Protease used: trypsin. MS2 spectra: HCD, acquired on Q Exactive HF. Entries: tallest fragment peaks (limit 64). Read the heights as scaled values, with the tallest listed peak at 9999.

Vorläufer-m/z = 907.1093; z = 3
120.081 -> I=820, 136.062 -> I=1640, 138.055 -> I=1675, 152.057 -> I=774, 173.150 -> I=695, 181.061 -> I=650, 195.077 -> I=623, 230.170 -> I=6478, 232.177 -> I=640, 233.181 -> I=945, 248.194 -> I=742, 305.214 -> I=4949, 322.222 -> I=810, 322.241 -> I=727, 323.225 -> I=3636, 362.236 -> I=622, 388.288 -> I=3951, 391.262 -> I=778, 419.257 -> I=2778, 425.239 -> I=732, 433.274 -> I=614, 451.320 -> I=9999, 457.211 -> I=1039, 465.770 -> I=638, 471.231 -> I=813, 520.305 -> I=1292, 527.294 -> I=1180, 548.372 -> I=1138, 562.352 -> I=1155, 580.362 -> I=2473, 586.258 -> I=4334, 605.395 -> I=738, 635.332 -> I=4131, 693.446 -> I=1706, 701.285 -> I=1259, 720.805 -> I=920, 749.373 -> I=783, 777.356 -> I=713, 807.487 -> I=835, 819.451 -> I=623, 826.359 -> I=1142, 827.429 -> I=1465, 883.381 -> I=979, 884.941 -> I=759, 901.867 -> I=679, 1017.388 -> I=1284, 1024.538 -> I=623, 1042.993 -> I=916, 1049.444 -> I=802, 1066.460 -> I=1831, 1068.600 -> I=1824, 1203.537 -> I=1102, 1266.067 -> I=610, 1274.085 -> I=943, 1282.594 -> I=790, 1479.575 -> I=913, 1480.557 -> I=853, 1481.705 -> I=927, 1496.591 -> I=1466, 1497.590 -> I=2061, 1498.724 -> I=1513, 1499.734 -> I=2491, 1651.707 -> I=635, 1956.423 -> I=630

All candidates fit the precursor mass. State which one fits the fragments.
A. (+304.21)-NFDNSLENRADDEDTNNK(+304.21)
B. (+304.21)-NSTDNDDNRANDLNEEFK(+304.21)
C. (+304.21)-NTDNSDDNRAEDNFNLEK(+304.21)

Result: C, (+304.21)-NTDNSDDNRAEDNFNLEK(+304.21). Count the b and y ions that match: 4 for A, 5 for B and 16 for C.

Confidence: almost certain, 99%
Peak identities:
| m/z | ion |
|---|---|
| 120.081 | imm(F) |
| 305.214 | intact tag |
| 391.262 | a1 |
| 419.257 | b1 |
| 451.320 | y1 |
| 457.211 | internal DNRA |
| 471.231 | internal NRAE |
| 520.305 | b2 |
| 562.352 | y2-18 |
| 580.362 | y2 |
| 635.332 | b3 |
| 693.446 | y3 |
| 749.373 | b4 |
| 807.487 | y4 |
| 826.359 | b12^2 |
| 827.429 | y11^2 |
| 883.381 | b13^2 |
| 884.941 | y12^2 |
| 1042.993 | y15^2 |
| 1066.460 | b7 |
| 1068.600 | y6 |
| 1651.707 | b12 |